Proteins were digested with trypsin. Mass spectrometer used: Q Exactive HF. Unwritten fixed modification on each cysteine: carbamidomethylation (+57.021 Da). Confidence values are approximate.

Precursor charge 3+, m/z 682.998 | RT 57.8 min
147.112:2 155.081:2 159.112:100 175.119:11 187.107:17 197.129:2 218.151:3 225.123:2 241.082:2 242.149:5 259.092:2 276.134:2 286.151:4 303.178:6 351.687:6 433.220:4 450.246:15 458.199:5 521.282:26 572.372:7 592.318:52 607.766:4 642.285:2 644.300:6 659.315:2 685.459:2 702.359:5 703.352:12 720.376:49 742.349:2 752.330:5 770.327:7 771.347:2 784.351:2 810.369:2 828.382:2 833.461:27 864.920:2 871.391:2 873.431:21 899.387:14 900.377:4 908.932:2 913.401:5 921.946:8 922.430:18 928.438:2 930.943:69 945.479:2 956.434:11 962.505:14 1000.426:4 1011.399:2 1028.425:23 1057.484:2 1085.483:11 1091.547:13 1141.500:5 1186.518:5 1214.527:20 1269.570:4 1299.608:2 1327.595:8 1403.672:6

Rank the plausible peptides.
1) SVN[Deamidated]GREPSQEELQAAFQR (very strong)

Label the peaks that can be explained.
[(175.119, "y1"), (303.178, "y2"), (450.246, "y3"), (521.282, "y4"), (592.318, "y5"), (720.376, "y6"), (833.461, "y7"), (962.505, "y8"), (1091.547, "y9"), (873.431, "y15^2+"), (930.943, "y16^2+"), (187.107, "b2"), (644.300, "b6"), (828.382, "b8"), (956.434, "b9"), (1085.483, "b10"), (1214.527, "b11"), (607.766, "b11^2+"), (286.151, "y2-NH3"), (433.220, "y3-NH3"), (703.352, "y6-NH3"), (945.479, "y8-NH3"), (864.920, "y15-NH3^2+"), (921.946, "y16-H2O^2+"), (922.430, "y16-NH3^2+"), (810.369, "b8-H2O"), (159.112, "a2"), (1057.484, "a10"), (241.082, "internal EE-H2O"), (242.149, "internal LQ"), (259.092, "internal EE"), (276.134, "internal FQ"), (458.199, "internal N[Deamidated]GRE")]

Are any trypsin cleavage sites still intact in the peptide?
1 skipped, after R5.

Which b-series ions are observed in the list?
b2, b6, b8, b9, b10 and b11.

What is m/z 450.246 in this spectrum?
Peak at m/z 450.246, assigned y3: the last 3 residues (FQR), charge 1+.